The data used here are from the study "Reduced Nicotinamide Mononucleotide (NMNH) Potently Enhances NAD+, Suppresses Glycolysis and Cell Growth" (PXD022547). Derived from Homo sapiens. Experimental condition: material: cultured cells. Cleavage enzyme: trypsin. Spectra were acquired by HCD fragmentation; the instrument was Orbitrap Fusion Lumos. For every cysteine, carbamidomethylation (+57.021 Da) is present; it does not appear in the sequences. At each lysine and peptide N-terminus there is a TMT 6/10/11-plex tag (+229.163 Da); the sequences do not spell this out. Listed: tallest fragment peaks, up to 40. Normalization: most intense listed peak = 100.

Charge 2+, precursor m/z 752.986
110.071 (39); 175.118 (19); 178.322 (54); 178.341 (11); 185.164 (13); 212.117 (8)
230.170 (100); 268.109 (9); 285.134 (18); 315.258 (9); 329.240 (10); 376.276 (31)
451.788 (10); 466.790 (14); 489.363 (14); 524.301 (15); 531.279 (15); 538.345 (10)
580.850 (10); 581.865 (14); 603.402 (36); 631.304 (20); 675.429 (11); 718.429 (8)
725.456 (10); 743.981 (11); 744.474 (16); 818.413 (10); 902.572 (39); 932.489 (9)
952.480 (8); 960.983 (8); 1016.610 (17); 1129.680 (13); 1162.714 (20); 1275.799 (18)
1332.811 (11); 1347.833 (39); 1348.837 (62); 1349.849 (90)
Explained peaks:
whole tag	230.17
a1	315.26
y1	376.28
b4²⁺	451.79
y2	489.36
y5²⁺	538.35
y6²⁺	581.87
y3	603.40
y4	718.43
precursor-H2O²⁺	743.98
precursor-NH3²⁺	744.47
b4	902.57
b5	1016.61
b6	1129.68
y6	1162.71
Assignment: LSKDNLK
Confidence: very high
Formula: C59[13C]12H124N13[15N]3O18
Matched intensity: 39%
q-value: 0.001
Species: Homo sapiens
Precursor neutral mass: 1503.957 Da
Order not fixed by the main ion series: none